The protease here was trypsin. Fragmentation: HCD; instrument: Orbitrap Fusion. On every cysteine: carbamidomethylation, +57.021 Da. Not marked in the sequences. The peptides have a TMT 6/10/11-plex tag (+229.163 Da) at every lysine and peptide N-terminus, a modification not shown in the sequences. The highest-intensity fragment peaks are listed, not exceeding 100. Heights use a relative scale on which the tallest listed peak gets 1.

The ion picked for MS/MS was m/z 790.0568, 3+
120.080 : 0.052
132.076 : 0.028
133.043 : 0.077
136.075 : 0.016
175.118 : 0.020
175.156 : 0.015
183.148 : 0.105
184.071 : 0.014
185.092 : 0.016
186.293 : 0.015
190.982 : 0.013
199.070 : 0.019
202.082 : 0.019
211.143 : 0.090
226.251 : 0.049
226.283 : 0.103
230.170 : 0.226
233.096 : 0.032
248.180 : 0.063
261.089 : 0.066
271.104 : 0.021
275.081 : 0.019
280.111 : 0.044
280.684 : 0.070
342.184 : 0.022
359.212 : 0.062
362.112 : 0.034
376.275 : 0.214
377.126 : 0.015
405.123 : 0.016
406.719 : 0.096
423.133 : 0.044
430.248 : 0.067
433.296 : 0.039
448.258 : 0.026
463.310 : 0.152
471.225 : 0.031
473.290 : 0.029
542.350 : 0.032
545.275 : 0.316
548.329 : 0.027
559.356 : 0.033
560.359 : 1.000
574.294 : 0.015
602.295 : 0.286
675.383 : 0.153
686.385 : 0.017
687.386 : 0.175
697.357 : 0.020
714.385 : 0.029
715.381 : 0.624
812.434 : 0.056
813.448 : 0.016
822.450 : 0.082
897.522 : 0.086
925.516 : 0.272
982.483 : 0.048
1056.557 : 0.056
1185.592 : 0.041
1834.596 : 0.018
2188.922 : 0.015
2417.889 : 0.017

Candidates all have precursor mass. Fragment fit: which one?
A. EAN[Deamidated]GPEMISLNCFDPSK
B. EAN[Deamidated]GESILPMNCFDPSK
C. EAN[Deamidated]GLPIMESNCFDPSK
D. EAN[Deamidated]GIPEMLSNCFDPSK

Final answer: C, EAN[Deamidated]GLPIMESNCFDPSK. Match counts for b and y ions: 11 for A, 11 for B, 16 for C and 14 for D.

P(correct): 99%
Fragment ions: y3 = 560.359; b5 = 715.381; b3 = 545.275; b4 = 602.295; b7 = 925.516; cleaved tag = 230.170; y1 = 376.275; a5 = 687.386; y4 = 675.383; y2 = 463.310; internal LP-CO = 183.148; internal LP = 211.143; a7 = 897.522; y5 = 822.450; imm(C(cam)) = 133.043; y3 2+ = 280.684; b2 = 430.248; internal ME = 261.089; b1 = 359.212; b8 = 1056.557; b6 = 812.434; imm(F) = 120.080; y6 = 982.483; internal CFD = 423.133; b9 = 1185.592; internal SNC = 362.112; y3-H2O = 542.350; internal ME-CO = 233.096; internal PIME = 471.225; internal PIM = 342.184; internal NC = 275.081; internal SN = 202.082; internal PS = 185.092; internal SN-H2O = 184.071